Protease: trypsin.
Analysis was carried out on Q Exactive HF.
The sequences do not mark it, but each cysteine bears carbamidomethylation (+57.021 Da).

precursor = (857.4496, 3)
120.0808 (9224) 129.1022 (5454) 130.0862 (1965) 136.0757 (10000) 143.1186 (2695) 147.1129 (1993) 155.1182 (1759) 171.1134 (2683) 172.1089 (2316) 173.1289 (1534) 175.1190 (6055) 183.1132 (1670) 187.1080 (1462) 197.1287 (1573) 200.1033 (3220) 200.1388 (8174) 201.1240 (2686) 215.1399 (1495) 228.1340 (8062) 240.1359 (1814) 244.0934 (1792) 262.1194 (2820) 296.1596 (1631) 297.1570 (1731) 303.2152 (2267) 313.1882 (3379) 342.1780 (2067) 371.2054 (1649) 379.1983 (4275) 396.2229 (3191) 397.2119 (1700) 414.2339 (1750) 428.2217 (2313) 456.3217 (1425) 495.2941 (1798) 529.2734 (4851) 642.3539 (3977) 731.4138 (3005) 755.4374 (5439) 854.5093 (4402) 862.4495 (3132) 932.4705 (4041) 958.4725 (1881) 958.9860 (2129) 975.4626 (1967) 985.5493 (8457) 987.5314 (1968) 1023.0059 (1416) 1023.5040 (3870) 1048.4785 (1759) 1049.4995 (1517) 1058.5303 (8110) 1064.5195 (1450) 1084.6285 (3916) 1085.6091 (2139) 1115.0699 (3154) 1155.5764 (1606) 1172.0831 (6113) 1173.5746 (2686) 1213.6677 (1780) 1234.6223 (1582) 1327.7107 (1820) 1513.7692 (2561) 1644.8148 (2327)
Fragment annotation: none made
Call: unassigned
Observed mass: 2569.327 Da